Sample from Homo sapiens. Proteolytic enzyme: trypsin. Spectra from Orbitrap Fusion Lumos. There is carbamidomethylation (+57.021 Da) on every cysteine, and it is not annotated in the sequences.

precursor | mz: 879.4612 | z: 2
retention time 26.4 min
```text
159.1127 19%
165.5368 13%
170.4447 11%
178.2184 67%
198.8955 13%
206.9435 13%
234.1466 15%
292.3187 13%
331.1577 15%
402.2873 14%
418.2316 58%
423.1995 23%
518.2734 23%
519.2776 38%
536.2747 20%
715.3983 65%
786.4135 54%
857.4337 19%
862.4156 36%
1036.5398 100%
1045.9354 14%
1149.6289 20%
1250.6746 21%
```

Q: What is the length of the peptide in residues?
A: 17 amino acid residues.

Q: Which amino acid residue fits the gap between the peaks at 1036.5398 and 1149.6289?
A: Delta = 113.0891; match: leucine or isoleucine (L/I) (residue mass 113.0841).

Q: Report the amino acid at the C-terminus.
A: That is lysine (K).

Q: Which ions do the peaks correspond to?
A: 234.1466 (y2), 418.2316 (y4), 519.2776 (y5), 715.3983 (y7), 1036.5398 (y10), 1149.6289 (y11), 1250.6746 (y12), 786.4135 (y15(2+)), 159.1127 (a2), 423.1995 (internal PSHT), 518.2734 (internal PSHPV)

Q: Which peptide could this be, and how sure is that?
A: SVPSHTLPSHPVTPSSK
Certainty: 99%
Alternative assignments: none in contention

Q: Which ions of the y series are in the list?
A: y2, y4, y5, y7, y10, y11, y12 and y15.